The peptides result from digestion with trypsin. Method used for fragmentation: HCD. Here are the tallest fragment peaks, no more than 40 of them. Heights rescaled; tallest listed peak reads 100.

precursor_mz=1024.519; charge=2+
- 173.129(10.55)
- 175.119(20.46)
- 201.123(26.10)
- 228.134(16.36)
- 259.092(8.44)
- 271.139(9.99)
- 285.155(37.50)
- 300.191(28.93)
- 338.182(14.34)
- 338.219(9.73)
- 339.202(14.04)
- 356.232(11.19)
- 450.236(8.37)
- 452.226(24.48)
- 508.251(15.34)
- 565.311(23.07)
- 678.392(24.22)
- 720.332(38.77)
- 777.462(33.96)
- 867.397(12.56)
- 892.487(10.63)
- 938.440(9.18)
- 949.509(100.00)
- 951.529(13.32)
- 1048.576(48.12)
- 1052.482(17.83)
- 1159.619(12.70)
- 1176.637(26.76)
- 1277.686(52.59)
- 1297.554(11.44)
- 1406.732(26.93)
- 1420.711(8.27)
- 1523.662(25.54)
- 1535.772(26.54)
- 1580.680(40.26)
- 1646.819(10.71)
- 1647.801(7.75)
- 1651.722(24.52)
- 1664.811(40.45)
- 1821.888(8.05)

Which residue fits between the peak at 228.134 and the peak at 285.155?
The spacing of 57.021 matches glycine (G), whose residue mass is 57.021.

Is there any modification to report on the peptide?
None.

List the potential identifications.
LNGVEEETQVGDVLLNYR
Match probability: 99%

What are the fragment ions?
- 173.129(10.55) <n/a>
- 175.119(20.46) <y1>
- 201.123(26.10) <n/a>
- 228.134(16.36) <b2>
- 259.092(8.44) <int(EE)>
- 271.139(9.99) <int(NGV)>
- 285.155(37.50) <b3>
- 300.191(28.93) <n/a>
- 338.182(14.34) <y2>
- 338.219(9.73) <n/a>
- 339.202(14.04) <n/a>
- 356.232(11.19) <n/a>
- 450.236(8.37) <n/a>
- 452.226(24.48) <y3>
- 508.251(15.34) <n/a>
- 565.311(23.07) <y4>
- 678.392(24.22) <y5>
- 720.332(38.77) <n/a>
- 777.462(33.96) <y6>
- 867.397(12.56) <n/a>
- 892.487(10.63) <y7>
- 938.440(9.18) <n/a>
- 949.509(100.00) <y8>
- 951.529(13.32) <n/a>
- 1048.576(48.12) <y9>
- 1052.482(17.83) <n/a>
- 1159.619(12.70) <y10-17>
- 1176.637(26.76) <y10>
- 1277.686(52.59) <y11>
- 1297.554(11.44) <n/a>
- 1406.732(26.93) <y12>
- 1420.711(8.27) <n/a>
- 1523.662(25.54) <n/a>
- 1535.772(26.54) <y13>
- 1580.680(40.26) <n/a>
- 1646.819(10.71) <n/a>
- 1647.801(7.75) <n/a>
- 1651.722(24.52) <n/a>
- 1664.811(40.45) <y14>
- 1821.888(8.05) <n/a>